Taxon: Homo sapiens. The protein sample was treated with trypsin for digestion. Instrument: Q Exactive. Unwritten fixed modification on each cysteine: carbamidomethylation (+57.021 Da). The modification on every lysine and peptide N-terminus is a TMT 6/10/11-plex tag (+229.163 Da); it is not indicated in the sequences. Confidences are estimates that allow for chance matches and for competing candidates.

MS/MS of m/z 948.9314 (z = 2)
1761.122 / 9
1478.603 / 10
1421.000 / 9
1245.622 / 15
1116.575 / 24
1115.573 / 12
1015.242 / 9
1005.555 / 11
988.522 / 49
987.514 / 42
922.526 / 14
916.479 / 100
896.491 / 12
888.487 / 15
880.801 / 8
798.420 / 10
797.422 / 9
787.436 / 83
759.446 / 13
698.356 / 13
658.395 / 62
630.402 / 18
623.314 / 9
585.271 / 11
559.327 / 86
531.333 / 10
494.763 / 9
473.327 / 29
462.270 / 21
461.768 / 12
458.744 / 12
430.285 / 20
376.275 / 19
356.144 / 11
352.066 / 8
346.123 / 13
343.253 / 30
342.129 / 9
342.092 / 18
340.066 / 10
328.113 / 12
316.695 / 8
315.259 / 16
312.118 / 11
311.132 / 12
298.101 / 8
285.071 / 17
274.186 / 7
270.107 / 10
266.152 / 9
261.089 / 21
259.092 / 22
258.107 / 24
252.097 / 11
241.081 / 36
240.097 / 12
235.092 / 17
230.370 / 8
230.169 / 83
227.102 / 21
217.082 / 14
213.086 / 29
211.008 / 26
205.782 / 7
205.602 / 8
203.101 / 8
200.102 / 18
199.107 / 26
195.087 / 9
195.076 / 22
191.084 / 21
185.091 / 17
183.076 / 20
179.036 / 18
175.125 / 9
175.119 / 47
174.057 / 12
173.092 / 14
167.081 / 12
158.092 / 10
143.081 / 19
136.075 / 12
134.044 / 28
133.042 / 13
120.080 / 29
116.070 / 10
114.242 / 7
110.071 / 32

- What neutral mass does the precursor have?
  Evaluating 2 × (m/z − 1.00728) gives 1895.848 Da.

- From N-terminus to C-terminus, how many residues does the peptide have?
  It contains 15 residues.

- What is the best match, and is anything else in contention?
  LSEVEEAQEASMETD [confident]

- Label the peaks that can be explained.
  {"y1": 134.044, "y2-H2O": 217.082, "intact tag": 230.169, "y2": 235.092, "a1": 315.259, "b1": 343.253, "y3-H2O": 346.123, "b2": 430.285, "a3": 531.333, "b3": 559.327, "a4": 630.402, "b4": 658.395, "a5": 759.446, "b5": 787.436, "a6": 888.487, "b6": 916.479, "b7": 987.514, "b7 isotope": 988.522, "b8": 1115.573}

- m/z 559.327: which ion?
  For m/z 559.327, the assignment is b3: the first 3 residues (LSE), charge 1+.

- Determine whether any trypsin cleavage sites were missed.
  None were missed.